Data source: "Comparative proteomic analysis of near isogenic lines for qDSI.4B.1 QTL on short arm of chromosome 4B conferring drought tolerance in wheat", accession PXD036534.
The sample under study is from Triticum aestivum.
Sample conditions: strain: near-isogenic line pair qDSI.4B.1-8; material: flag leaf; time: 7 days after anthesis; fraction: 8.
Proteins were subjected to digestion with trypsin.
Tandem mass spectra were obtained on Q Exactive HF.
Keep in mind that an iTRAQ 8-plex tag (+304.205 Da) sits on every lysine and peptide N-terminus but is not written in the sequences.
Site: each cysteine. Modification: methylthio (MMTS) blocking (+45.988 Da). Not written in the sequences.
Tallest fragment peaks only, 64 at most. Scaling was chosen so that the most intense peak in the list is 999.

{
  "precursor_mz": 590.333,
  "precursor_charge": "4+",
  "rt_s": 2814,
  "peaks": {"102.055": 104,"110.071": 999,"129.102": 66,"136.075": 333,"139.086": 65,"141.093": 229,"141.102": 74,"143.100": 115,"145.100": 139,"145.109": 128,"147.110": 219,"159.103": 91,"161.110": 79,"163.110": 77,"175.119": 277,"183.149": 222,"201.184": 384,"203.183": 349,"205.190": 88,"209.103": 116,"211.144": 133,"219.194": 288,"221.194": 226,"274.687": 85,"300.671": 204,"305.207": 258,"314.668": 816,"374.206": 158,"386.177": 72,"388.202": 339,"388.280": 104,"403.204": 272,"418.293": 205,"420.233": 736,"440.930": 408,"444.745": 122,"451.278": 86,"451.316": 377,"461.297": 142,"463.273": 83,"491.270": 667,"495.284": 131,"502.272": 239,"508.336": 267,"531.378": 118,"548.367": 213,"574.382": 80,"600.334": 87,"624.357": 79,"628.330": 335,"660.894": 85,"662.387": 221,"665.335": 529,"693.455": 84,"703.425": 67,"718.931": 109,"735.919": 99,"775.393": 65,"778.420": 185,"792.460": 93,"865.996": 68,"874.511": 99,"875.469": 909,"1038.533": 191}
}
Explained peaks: 175.12 -> y1, 403.20 -> y4, 502.27 -> y5, 665.34 -> y6, 778.42 -> y7, 875.47 -> y8, 1038.53 -> y9, 735.92 -> y10^2, 792.46 -> y11^2, 866.00 -> y12^2, 420.23 -> b1, 491.27 -> b2, 628.33 -> b3, 314.67 -> b3^2, 775.39 -> b4, 388.20 -> b4^2, 444.75 -> b5^2, 660.89 -> b6^2, 440.93 -> b6^3, 495.28 -> b7^3, 386.18 -> y4-NH3, 463.27 -> a2, 600.33 -> a3, 183.15 -> internal-PI-CO, 209.10 -> internal-AH, 211.14 -> internal-PI, 374.21 -> internal-YPI, 693.46 -> internal-FLK, 110.07 -> imm(H), 136.08 -> imm(Y)
Potential peptides:
1. DAHFLKYPIYVGGNR | 99%
Elemental formula: C96[13C]14H168N28[15N]2O27; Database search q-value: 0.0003; Measured neutral mass: 2357.303 Da; Residues whose order the peaks leave open: G12-N14